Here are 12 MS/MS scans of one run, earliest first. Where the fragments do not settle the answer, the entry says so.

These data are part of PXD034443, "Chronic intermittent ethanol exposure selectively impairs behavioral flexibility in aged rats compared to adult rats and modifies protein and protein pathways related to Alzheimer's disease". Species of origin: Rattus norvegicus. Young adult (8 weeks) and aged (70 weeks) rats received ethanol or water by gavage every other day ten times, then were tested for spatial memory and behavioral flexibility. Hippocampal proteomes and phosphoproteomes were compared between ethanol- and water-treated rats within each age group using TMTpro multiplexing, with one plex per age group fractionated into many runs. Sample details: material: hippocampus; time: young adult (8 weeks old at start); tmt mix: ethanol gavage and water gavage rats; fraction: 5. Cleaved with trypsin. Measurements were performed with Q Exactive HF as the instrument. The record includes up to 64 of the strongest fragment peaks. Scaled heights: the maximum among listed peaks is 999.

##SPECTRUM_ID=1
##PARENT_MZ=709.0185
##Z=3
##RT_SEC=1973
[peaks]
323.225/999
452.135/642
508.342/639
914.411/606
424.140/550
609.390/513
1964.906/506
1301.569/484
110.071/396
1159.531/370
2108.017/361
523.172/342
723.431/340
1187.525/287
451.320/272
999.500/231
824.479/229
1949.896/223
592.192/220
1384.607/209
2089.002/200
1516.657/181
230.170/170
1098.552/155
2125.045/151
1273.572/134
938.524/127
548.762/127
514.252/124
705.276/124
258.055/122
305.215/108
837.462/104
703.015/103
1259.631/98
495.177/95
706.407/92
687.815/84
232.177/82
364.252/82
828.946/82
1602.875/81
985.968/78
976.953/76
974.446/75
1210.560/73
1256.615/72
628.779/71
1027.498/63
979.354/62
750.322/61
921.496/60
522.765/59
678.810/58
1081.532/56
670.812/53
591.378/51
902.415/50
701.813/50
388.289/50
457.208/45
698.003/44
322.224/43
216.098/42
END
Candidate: [TMTpro]-C[Carbamidomethyl]N[Ammonia-loss]GHASLC[Carbamidomethyl]NTNTGK[TMTpro]
Reliability: 70%
Precursor neutral mass: 2124.034 Da
Peak labels: [(110.071, "immonium H"), (216.098, "int NT"), (305.215, "intact tag"), (451.320, "y1"), (508.342, "y2"), (514.252, "b7²⁺"), (591.378, "y3-H2O"), (609.390, "y3"), (701.813, "b10²⁺"), (703.015, "prec-H2O³⁺"), (706.407, "y4-NH3"), (723.431, "y4"), (750.322, "b11-NH3²⁺"), (824.479, "y5"), (914.411, "b6"), (921.496, "y6-NH3"), (938.524, "y6"), (999.500, "a7"), (1027.498, "b7"), (1081.532, "y7-NH3"), (1098.552, "y7"), (1159.531, "a8"), (1187.525, "b8"), (1273.572, "a9"), (1301.569, "b9"), (1384.607, "b10-H2O"), (1516.657, "b11"), (2125.045, "prec")]

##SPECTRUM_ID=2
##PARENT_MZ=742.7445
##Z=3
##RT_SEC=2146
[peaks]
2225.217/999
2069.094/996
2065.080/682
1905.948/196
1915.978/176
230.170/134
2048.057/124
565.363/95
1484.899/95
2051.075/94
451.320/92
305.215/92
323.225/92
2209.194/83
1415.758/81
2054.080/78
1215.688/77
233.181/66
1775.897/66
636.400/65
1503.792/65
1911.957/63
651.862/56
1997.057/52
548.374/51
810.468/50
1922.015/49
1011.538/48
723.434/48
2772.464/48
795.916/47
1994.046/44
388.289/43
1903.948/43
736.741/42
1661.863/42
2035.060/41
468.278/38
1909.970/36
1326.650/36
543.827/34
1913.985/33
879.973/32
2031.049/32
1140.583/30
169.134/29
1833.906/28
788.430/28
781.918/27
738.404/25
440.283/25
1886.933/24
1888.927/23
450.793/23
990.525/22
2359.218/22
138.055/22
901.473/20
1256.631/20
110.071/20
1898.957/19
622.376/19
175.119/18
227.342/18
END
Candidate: [TMTpro]-YK[TMTpro]GEESNSSANK[TMTpro]
Reliability: 99%
Molecular formula: C77[13C]21H159N19[15N]6O32 | Calculated monoisotopic mass: 2225.2110 Da | Precursor mass error: +0.3 ppm | Backbone bonds with an ion: 10 of 11 | Precursor neutral mass: 2225.212 Da
Peak labels: [(305.215, "intact tag"), (440.283, "a1"), (450.793, "b2²⁺"), (451.320, "y1"), (468.278, "b1"), (543.827, "b4²⁺"), (565.363, "y2"), (636.400, "y3"), (651.862, "b6²⁺"), (723.434, "y4"), (736.741, "prec-H2O³⁺"), (795.916, "b9²⁺"), (810.468, "y5"), (879.973, "y11²⁺"), (1011.538, "y7"), (1140.583, "y8"), (1215.688, "b5"), (1326.650, "y10"), (1503.792, "b8"), (1661.863, "b10"), (1775.897, "b11")]

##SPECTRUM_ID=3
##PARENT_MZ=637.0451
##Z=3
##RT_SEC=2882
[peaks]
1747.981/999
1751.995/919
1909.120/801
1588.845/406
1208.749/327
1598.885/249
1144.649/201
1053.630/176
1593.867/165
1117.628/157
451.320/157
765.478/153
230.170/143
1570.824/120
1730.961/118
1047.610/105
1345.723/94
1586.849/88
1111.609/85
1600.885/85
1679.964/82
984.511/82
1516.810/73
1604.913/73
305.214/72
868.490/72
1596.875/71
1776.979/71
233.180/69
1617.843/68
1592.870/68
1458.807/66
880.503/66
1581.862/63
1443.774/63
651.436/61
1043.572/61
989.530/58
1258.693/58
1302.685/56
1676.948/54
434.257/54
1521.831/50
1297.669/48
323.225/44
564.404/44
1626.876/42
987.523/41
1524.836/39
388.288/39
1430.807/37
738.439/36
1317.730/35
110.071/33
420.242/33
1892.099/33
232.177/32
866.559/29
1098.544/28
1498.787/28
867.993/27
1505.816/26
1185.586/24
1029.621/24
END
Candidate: [TMTpro]-EK[TMTpro]YDNSLK[TMTpro]
Reliability: 90%
Molecular formula: C67[13C]21H144N14[15N]6O25 | Calculated monoisotopic mass: 1908.1138 Da | Precursor mass error: -0.2 ppm | Backbone bonds with an ion: 7 of 7 | Precursor neutral mass: 1908.113 Da
Peak labels: [(305.214, "intact tag"), (434.257, "b1"), (451.320, "y1"), (564.404, "y2"), (651.436, "y3"), (738.439, "y7²⁺"), (765.478, "y4"), (866.559, "b2"), (880.503, "y5"), (1029.621, "b3"), (1043.572, "y6"), (1144.649, "b4"), (1258.693, "b5"), (1317.730, "a6"), (1345.723, "b6"), (1430.807, "a7"), (1458.807, "b7"), (1909.120, "prec")]

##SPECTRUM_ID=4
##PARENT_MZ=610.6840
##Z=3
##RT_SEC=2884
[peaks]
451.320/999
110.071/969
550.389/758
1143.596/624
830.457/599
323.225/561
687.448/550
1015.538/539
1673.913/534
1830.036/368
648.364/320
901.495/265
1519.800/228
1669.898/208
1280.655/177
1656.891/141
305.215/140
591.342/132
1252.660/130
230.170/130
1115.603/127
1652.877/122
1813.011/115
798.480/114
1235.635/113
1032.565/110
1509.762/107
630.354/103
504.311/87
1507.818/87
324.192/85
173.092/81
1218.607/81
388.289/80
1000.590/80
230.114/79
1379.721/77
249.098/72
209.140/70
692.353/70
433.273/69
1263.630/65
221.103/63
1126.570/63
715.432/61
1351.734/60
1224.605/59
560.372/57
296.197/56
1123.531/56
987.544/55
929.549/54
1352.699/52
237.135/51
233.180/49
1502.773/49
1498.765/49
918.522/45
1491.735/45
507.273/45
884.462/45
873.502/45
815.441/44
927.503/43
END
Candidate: [TMTpro]-ELVS[Dehydrated]DANQHVK[TMTpro]
Reliability: 40%
Close rivals: [TMTpro]-E[Dehydrated]LVSDANQHVK[TMTpro], probability 30%; [TMTpro]-ELVSD[Dehydrated]ANQHVK[TMTpro], probability 15%
Precursor neutral mass: 1829.030 Da
Peak labels, taking the likeliest candidate: [(110.071, "immonium H"), (209.140, "int HV-CO"), (237.135, "int HV"), (305.215, "intact tag"), (451.320, "y1"), (550.389, "y2"), (687.448, "y3"), (715.432, "b4"), (798.480, "y4-NH3"), (830.457, "b5"), (873.502, "a6"), (901.495, "b6"), (929.549, "y5"), (987.544, "a7"), (1000.590, "y6"), (1015.538, "b7"), (1115.603, "a8"), (1126.570, "b8-NH3"), (1143.596, "b8"), (1252.660, "a9"), (1263.630, "b9-NH3"), (1280.655, "b9"), (1351.734, "a10"), (1379.721, "b10"), (1830.036, "prec")]

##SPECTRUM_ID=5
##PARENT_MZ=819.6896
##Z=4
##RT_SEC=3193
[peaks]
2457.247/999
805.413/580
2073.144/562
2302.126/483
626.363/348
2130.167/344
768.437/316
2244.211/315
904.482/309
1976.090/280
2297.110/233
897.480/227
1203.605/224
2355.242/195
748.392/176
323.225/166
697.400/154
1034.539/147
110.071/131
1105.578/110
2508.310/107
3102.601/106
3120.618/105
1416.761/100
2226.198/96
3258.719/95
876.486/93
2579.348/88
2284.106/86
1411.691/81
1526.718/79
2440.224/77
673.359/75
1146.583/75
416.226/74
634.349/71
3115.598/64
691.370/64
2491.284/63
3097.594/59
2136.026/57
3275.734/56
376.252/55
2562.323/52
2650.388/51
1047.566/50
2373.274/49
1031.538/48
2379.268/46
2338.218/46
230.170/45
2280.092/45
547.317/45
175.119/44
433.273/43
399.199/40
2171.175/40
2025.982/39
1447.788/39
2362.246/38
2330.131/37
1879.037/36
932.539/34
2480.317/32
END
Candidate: not identified
Precursor neutral mass: 3274.729 Da

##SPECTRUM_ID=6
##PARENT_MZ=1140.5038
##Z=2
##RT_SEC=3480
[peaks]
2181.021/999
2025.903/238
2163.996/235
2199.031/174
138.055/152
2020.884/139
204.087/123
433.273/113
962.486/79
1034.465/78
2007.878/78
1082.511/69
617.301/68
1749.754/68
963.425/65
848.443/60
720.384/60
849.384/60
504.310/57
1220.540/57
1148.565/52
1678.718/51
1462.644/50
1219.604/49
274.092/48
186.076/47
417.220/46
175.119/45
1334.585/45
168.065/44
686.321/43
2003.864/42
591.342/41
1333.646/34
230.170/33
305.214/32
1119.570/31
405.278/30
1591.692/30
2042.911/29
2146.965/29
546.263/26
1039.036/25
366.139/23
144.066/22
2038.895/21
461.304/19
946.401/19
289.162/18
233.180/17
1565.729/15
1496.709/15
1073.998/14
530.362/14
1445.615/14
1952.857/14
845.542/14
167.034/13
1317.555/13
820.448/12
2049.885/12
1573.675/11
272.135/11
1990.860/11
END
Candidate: [TMTpro]-QASEQNWANYS[Phospho]AEQNR
Reliability: 99%
Molecular formula: C86[13C]7H140N27[15N]2O36P | Calculated monoisotopic mass: 2278.9929 Da | Precursor mass error: +0.1 ppm | Backbone bonds with an ion: 15 of 15 | Precursor neutral mass: 2278.993 Da
Peak labels: [(175.119, "y1"), (272.135, "y2-NH3"), (289.162, "y2"), (305.214, "intact tag"), (405.278, "a1"), (417.220, "y3"), (433.273, "b1"), (504.310, "b2"), (546.263, "y4"), (591.342, "b3"), (617.301, "y5"), (686.321, "y6-H3PO4"), (720.384, "b4"), (820.448, "a5"), (848.443, "b5"), (849.384, "y7-H3PO4"), (962.486, "b6"), (963.425, "y8-H3PO4"), (1034.465, "y9-H3PO4"), (1148.565, "b7"), (1219.604, "b8"), (1220.540, "y10-H3PO4"), (1333.646, "b9"), (1334.585, "y11-H3PO4"), (1462.644, "y12-H3PO4"), (1496.709, "b10"), (1565.729, "b11-H3PO4"), (1591.692, "y13-H3PO4"), (1678.718, "y14-H3PO4"), (1749.754, "y15-H3PO4")]

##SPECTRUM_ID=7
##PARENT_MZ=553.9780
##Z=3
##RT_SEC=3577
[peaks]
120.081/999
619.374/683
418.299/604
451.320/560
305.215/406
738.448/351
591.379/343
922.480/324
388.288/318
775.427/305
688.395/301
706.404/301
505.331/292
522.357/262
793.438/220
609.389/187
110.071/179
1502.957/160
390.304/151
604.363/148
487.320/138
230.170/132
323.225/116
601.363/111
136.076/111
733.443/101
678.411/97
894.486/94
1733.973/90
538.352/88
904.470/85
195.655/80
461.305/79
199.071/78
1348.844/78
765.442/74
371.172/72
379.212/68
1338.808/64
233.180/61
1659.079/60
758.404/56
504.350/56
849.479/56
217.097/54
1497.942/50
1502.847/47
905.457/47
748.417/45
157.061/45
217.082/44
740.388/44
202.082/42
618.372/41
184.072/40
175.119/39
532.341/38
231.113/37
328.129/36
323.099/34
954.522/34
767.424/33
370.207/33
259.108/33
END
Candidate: [TMTpro]-ISNSSEFS[Dehydrated]AK[TMTpro]
Reliability: 80%
Precursor neutral mass: 1658.912 Da
Peak labels: [(120.081, "immonium F"), (184.072, "int SN-H2O"), (199.071, "int SE-H2O"), (202.082, "int SN"), (217.082, "int SE"), (217.097, "int FS[Dehydrated]"), (305.215, "intact tag"), (390.304, "a1"), (418.299, "b1"), (451.320, "y1"), (487.320, "b2-H2O"), (504.350, "y2-H2O"), (505.331, "b2"), (522.357, "y2"), (591.379, "y3"), (601.363, "b3-H2O"), (619.374, "b3"), (678.411, "a4"), (688.395, "b4-H2O"), (706.404, "b4"), (738.448, "y4"), (765.442, "a5"), (775.427, "b5-H2O"), (793.438, "b5"), (849.479, "y5-H2O"), (894.486, "a6"), (904.470, "b6-H2O"), (905.457, "b6-NH3"), (922.480, "b6"), (954.522, "y6")]

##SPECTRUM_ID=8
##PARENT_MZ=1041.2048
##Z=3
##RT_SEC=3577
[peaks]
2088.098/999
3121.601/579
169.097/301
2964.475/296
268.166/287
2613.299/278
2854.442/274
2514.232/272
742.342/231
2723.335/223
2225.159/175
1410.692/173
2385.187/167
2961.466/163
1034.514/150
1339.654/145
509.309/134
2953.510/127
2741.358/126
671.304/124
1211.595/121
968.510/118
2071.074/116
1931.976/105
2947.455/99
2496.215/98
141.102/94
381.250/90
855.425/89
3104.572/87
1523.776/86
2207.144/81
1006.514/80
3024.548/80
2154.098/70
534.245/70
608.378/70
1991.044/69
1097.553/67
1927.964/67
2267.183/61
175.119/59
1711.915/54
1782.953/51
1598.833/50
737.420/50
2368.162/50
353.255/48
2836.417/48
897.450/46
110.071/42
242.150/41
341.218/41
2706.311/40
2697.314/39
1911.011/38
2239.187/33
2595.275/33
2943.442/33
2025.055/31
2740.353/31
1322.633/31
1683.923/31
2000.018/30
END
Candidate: [TMTpro]-PAVLQVEC[Carbamidomethyl]HPYLAQNELIAHC[Carbamidomethyl]QAR
Reliability: 90%
Molecular formula: C130[13C]7H218N38[15N]2O39S2 | Calculated monoisotopic mass: 3120.5922 Da | Precursor mass error: +0.1 ppm | Backbone bonds with an ion: 11 of 23 | Precursor neutral mass: 3120.593 Da
Peak labels: [(110.071, "immonium H"), (175.119, "y1"), (341.218, "int VLQ"), (534.245, "y4"), (671.304, "y5"), (742.342, "y6"), (855.425, "y7"), (968.510, "y8"), (1097.553, "y9"), (1211.595, "y10"), (1322.633, "y11-NH3"), (1339.654, "y11"), (1410.692, "y12"), (1523.776, "y13"), (1598.833, "b11"), (1683.923, "a12"), (1711.915, "b12"), (1782.953, "b13"), (1911.011, "b14"), (2025.055, "b15"), (2154.098, "b16"), (2239.187, "a17"), (2267.183, "b17"), (3121.601, "prec")]

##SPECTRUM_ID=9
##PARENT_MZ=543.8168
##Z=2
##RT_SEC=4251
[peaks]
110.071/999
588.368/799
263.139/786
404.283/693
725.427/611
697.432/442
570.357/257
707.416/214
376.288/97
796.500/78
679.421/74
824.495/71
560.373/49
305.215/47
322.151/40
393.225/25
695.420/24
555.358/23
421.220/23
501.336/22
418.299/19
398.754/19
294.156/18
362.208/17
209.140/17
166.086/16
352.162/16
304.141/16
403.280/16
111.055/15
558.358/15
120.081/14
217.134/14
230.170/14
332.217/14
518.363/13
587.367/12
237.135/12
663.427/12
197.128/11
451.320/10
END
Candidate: [TMTpro]-VPSHVPF
Reliability: 98%
Molecular formula: C46[13C]7H80N10[15N]2O12 | Calculated monoisotopic mass: 1085.6194 Da | Precursor mass error: -0.3 ppm | Backbone bonds with an ion: 6 of 6 | Precursor neutral mass: 1085.619 Da
Peak labels: [(110.071, "immonium H"), (120.081, "immonium F"), (166.086, "y1"), (197.128, "int VP"), (209.140, "int HV-CO"), (237.135, "int HV"), (263.139, "y2"), (304.141, "int PSH-H2O"), (305.215, "intact tag"), (322.151, "int PSH"), (362.208, "y3"), (376.288, "a1"), (404.283, "b1"), (421.220, "int PSHV"), (501.336, "b2"), (560.373, "a3"), (570.357, "b3-H2O"), (588.368, "b3"), (697.432, "a4"), (707.416, "b4-H2O"), (725.427, "b4"), (796.500, "a5"), (824.495, "b5")]

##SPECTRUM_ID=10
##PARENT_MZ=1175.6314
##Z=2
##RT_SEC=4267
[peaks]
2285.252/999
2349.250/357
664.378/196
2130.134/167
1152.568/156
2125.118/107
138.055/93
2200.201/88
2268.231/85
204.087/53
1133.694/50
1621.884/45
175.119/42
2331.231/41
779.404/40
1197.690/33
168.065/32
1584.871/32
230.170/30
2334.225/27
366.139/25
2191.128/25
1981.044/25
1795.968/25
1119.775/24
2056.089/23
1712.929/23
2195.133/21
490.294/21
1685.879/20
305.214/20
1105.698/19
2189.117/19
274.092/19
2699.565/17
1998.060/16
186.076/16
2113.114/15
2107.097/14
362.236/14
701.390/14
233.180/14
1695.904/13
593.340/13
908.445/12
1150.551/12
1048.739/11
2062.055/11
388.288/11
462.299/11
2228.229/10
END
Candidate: [TMTpro]-GQM[Oxidation]QK[TMTpro]PFEDASFALR via the M+1 peak
Reliability: 99%
Molecular formula: C92[13C]14H167N23[15N]4O30S | Calculated monoisotopic mass: 2348.2444 Da | Backbone bonds with an ion: 11 of 14 | Precursor neutral mass: 2349.248 Da (M+1 peak)
Peak labels: [(175.119, "y1"), (305.214, "intact tag"), (362.236, "b1"), (462.299, "a2"), (490.294, "b2"), (593.340, "y5"), (664.378, "y6"), (701.390, "b4-CH4SO"), (779.404, "y7"), (908.445, "y8"), (1133.694, "b5-CH4SO"), (1152.568, "y10"), (1197.690, "b5"), (1584.871, "y11"), (1621.884, "b9-CH4SO"), (1685.879, "b9"), (1695.904, "y12-NH3"), (1712.929, "y12"), (1795.968, "y13-CH4SO"), (1998.060, "b13-CH4SO"), (2062.055, "b13"), (2349.250, "prec")]

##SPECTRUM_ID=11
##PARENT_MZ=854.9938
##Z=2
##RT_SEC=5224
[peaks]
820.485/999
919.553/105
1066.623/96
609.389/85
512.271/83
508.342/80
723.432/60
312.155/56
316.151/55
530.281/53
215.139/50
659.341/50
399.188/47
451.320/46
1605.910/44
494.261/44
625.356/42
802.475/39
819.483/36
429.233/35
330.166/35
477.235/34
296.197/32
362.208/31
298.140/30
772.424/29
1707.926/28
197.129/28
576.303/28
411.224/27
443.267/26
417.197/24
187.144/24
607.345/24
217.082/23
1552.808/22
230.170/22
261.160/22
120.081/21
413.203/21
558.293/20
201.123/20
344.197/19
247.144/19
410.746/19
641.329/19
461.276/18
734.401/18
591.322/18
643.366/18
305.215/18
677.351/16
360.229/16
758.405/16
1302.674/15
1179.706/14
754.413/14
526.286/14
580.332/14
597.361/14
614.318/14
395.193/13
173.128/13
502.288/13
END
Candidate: LTVDTIFVPNTGK[TMTpro]
Reliability: 98%
Molecular formula: C72[13C]7H130N16[15N]2O23 | Calculated monoisotopic mass: 1707.9732 Da | Precursor mass error: -0.1 ppm | Backbone bonds with an ion: 10 of 12 | Precursor neutral mass: 1707.973 Da
Peak labels: [(120.081, "immonium F"), (173.128, "int TV-CO"), (187.144, "a2"), (197.129, "b2-H2O"), (201.123, "int TV"), (215.139, "b2"), (217.082, "int DT"), (247.144, "int FV"), (261.160, "int IF"), (296.197, "b3-H2O"), (298.140, "int TVD-H2O"), (305.215, "intact tag"), (312.155, "int DTI-H2O"), (316.151, "int TVD"), (330.166, "int DTI"), (344.197, "int FVP"), (360.229, "int IFV"), (362.208, "int TIF"), (411.224, "b4-H2O"), (417.197, "int TVDT"), (429.233, "b4"), (451.320, "y1"), (461.276, "int TIFV"), (477.235, "int DTIF"), (502.288, "a5"), (508.342, "y2"), (512.271, "b5-H2O"), (530.281, "b5"), (609.389, "y3"), (625.356, "b6-H2O"), (643.366, "b6"), (723.432, "y4"), (772.424, "b7-H2O"), (802.475, "y5-H2O"), (820.485, "y5"), (919.553, "y6"), (1066.623, "y7"), (1179.706, "y8")]

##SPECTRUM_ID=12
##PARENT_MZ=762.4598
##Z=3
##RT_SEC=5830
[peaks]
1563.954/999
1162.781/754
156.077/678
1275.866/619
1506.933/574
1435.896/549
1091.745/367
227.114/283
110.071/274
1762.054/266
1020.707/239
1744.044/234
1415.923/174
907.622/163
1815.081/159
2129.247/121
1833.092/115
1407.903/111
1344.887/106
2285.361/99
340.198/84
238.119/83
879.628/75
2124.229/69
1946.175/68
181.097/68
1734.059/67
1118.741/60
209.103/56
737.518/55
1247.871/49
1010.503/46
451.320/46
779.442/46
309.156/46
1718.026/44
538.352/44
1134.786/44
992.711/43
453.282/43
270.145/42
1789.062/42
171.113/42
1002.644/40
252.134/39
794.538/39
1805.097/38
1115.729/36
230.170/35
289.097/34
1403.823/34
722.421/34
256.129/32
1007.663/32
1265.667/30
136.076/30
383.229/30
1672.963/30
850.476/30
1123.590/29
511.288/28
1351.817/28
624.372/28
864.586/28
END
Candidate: [TMTpro]-K[TMTpro]GLIAAIC[Carbamidomethyl]AGPTALLAH
Reliability: 99%
Molecular formula: C91[13C]14H179N23[15N]4O26S | Calculated monoisotopic mass: 2284.3586 Da | Precursor mass error: -0.5 ppm | Backbone bonds with an ion: 15 of 16 | Precursor neutral mass: 2284.358 Da
Peak labels: [(110.071, "immonium H"), (156.077, "y1"), (171.113, "int GL"), (209.103, "y2-H2O"), (227.114, "y2"), (238.119, "int GPT-H2O"), (252.134, "int PTA-H2O"), (256.129, "int GPT"), (270.145, "int PTA"), (289.097, "int C[Carbamidomethyl]AG"), (340.198, "y3"), (383.229, "int PTAL"), (453.282, "y4"), (722.421, "y7"), (737.518, "b1"), (779.442, "y8"), (794.538, "b2"), (850.476, "y9"), (879.628, "a3"), (907.622, "b3"), (992.711, "a4"), (1010.503, "y10"), (1020.707, "b4"), (1091.745, "b5"), (1123.590, "y11"), (1134.786, "a6"), (1162.781, "b6"), (1247.871, "a7"), (1265.667, "y13"), (1275.866, "b7"), (1407.903, "a8"), (1435.896, "b8"), (1506.933, "b9"), (1563.954, "b10"), (1734.059, "a12"), (1744.044, "b12-H2O"), (1762.054, "b12"), (1805.097, "a13"), (1815.081, "b13-H2O"), (1833.092, "b13"), (1946.175, "b14"), (2285.361, "prec")]